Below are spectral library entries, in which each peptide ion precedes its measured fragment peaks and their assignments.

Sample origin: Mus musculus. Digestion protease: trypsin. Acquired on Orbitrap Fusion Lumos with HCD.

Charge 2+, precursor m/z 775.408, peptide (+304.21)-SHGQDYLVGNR
mz:154.740 ab:4
mz:158.092 ab:5 (y1-NH3+)
mz:175.119 ab:30 (y1+)
mz:175.157 ab:3
mz:178.261 ab:16
mz:230.170 ab:13
mz:272.136 ab:5 (y2-NH3+)
mz:305.215 ab:4 (tag ion)
mz:325.199 ab:3
mz:326.183 ab:4
mz:343.209 ab:81
mz:346.185 ab:8 (y3+)
mz:357.697 ab:5
mz:364.253 ab:3 (a1+)
mz:392.247 ab:14 (b1+)
mz:415.210 ab:26 (b5++)
mz:428.228 ab:3 (y4-NH3+)
mz:445.253 ab:7 (y4+)
mz:482.745 ab:18 (y8++)
mz:496.742 ab:15 (b6++)
mz:501.312 ab:5 (a2+)
mz:529.308 ab:6 (b2+)
mz:539.288 ab:3
mz:553.285 ab:7 (b7++)
mz:558.339 ab:6 (y5+)
mz:586.327 ab:4 (b3+)
mz:672.292 ab:3
mz:673.289 ab:3
mz:704.375 ab:5 (y6-NH3+)
mz:714.389 ab:3 (b4+)
mz:715.390 ab:4
mz:721.401 ab:77 (y6+)
mz:726.440 ab:6
mz:757.339 ab:4
mz:758.402 ab:12
mz:761.306 ab:5
mz:766.407 ab:5 (precursor-H2O++)
mz:766.896 ab:5 (precursor-NH3++)
mz:789.419 ab:3
mz:819.403 ab:3 (y7-NH3+)
mz:829.415 ab:16 (b5+)
mz:836.433 ab:6 (y7+)
mz:903.444 ab:4
mz:948.439 ab:6
mz:964.489 ab:6 (y8+)
mz:992.480 ab:4 (b6+)
mz:1021.507 ab:20 (y9+)
mz:1047.504 ab:3
mz:1048.514 ab:4
mz:1105.556 ab:4 (b7+)
mz:1149.439 ab:5
mz:1158.564 ab:16 (y10+)
mz:1204.631 ab:3 (b8+)
mz:1234.539 ab:3
mz:1236.588 ab:4
mz:1245.599 ab:5
mz:1320.644 ab:11
mz:1357.658 ab:3
mz:1374.668 ab:15
mz:1375.659 ab:26
mz:1389.671 ab:10
mz:1391.679 ab:5
mz:1392.681 ab:100
mz:1420.685 ab:6
Est. probability: 99%

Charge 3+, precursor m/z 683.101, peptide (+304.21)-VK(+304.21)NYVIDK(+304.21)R
mz:175.119 ab:13 (y1+)
mz:178.053 ab:6
mz:178.257 ab:20
mz:178.267 ab:5
mz:203.085 ab:5
mz:210.026 ab:9
mz:230.171 ab:21
mz:231.006 ab:7
mz:232.178 ab:10
mz:304.215 ab:35 (y2++)
mz:323.226 ab:28
mz:345.691 ab:9
mz:348.257 ab:11
mz:354.204 ab:7
mz:365.227 ab:4
mz:380.202 ab:34
mz:388.288 ab:9
mz:404.283 ab:9 (b1+)
mz:409.723 ab:5
mz:425.707 ab:16
mz:429.736 ab:14
mz:434.259 ab:10
mz:447.286 ab:10
mz:451.320 ab:21
mz:453.303 ab:5
mz:535.268 ab:5
mz:538.354 ab:17
mz:557.350 ab:5 (b4++)
mz:562.315 ab:11
mz:606.886 ab:7 (b5++)
mz:607.423 ab:40 (y2+)
mz:652.396 ab:15
mz:677.427 ab:17 (precursor-NH3+++)
mz:690.375 ab:13
mz:720.941 ab:8 (b7++)
mz:759.398 ab:15
mz:761.411 ab:6
mz:764.415 ab:5
mz:781.440 ab:9
mz:794.472 ab:5
mz:822.510 ab:7 (y8++)
mz:835.456 ab:6
mz:850.408 ab:15
mz:851.411 ab:15
mz:852.485 ab:5
mz:853.479 ab:7
mz:921.480 ab:4
mz:935.567 ab:14
mz:938.081 ab:6
mz:944.080 ab:76
mz:944.580 ab:100
mz:946.591 ab:20
mz:947.089 ab:57
mz:949.474 ab:21
mz:959.078 ab:7
mz:1062.555 ab:6
mz:1063.567 ab:9
mz:1211.704 ab:7 (y7+)
mz:1280.741 ab:6
mz:1440.874 ab:14 (b7+)
mz:1727.012 ab:18
mz:1729.018 ab:13
mz:1731.045 ab:9
mz:1739.053 ab:15
Est. probability: 99%

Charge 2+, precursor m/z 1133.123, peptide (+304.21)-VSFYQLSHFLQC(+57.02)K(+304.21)
mz:101.075 ab:6
mz:101.557 ab:5
mz:103.706 ab:5
mz:107.778 ab:6
mz:109.372 ab:5
mz:110.071 ab:9 (imm. H)
mz:119.101 ab:7
mz:136.076 ab:9 (imm. Y)
mz:137.502 ab:7
mz:148.065 ab:7
mz:151.232 ab:7
mz:151.780 ab:8
mz:159.080 ab:8
mz:163.437 ab:8
mz:165.383 ab:8
mz:178.259 ab:100
mz:181.784 ab:8
mz:213.172 ab:8
mz:217.543 ab:11
mz:223.833 ab:8
mz:230.171 ab:17
mz:254.834 ab:10
mz:285.552 ab:10
mz:293.212 ab:11
mz:305.215 ab:29 (tag ion)
mz:309.974 ab:11
mz:345.816 ab:11
mz:376.286 ab:16 (a1+)
mz:404.283 ab:45 (b1+)
mz:435.803 ab:9
mz:451.322 ab:27 (y1+)
mz:491.314 ab:13 (b2+)
mz:569.945 ab:11
mz:611.351 ab:24 (y2+)
mz:612.302 ab:10
mz:638.386 ab:23 (b3+)
mz:722.387 ab:14 (y3-NH3+)
mz:739.410 ab:28 (y3+)
mz:801.446 ab:19 (b4+)
mz:929.513 ab:19 (b5+)
mz:959.381 ab:11
mz:1136.626 ab:13 (y6+)
mz:1240.576 ab:10
mz:1267.682 ab:11
mz:1313.657 ab:10
mz:1420.385 ab:12
mz:1456.467 ab:12
mz:1933.665 ab:11
Est. probability: 99%

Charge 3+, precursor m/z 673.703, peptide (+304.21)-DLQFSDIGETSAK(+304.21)
mz:101.071 ab:3 (imm. Q)
mz:102.055 ab:3 (imm. E)
mz:110.071 ab:3
mz:120.081 ab:43 (imm. F)
mz:159.077 ab:5 (int(SA))
mz:159.092 ab:10
mz:171.076 ab:6
mz:171.113 ab:3 (int(IG))
mz:178.260 ab:15
mz:187.071 ab:8 (int(GE))
mz:201.124 ab:6
mz:210.025 ab:7
mz:213.087 ab:5
mz:217.097 ab:3
mz:227.103 ab:6
mz:230.170 ab:11
mz:231.113 ab:3
mz:270.109 ab:4 (int(GET-H2O))
mz:288.119 ab:5 (int(GET))
mz:305.215 ab:7 (tag ion)
mz:323.226 ab:3
mz:331.196 ab:11
mz:332.124 ab:13 (int(FSD-H2O))
mz:350.135 ab:9 (int(FSD))
mz:381.213 ab:3
mz:382.219 ab:3
mz:388.288 ab:5
mz:404.730 ab:11
mz:420.242 ab:23 (b1+)
mz:448.247 ab:4
mz:451.320 ab:68 (y1+)
mz:496.756 ab:4
mz:514.245 ab:4
mz:522.357 ab:56 (y2+)
mz:531.271 ab:12
mz:533.326 ab:30 (b2+)
mz:550.352 ab:9
mz:566.293 ab:6
mz:591.381 ab:3 (y3-H2O+)
mz:609.390 ab:46 (y3+)
mz:630.342 ab:6
mz:631.394 ab:4
mz:633.390 ab:4 (a3+)
mz:661.385 ab:100 (b3+)
mz:665.361 ab:7
mz:710.437 ab:27 (y4+)
mz:736.400 ab:4
mz:780.460 ab:4 (a4+)
mz:793.420 ab:6
mz:808.453 ab:20 (b4+)
mz:839.482 ab:6 (y5+)
mz:850.441 ab:9
mz:856.435 ab:24
mz:877.477 ab:3 (b5-H2O+)
mz:878.492 ab:8 (y6-H2O+)
mz:895.485 ab:9 (b5+)
mz:896.500 ab:25 (y6+)
mz:985.479 ab:3
mz:992.498 ab:4 (b6-H2O+)
mz:993.499 ab:4 (b6-H2O+ isotope)
mz:1010.513 ab:88 (b6+)
mz:1123.593 ab:8 (b7+)
mz:1180.620 ab:7 (b8+)
mz:1310.666 ab:3
Est. probability: 99%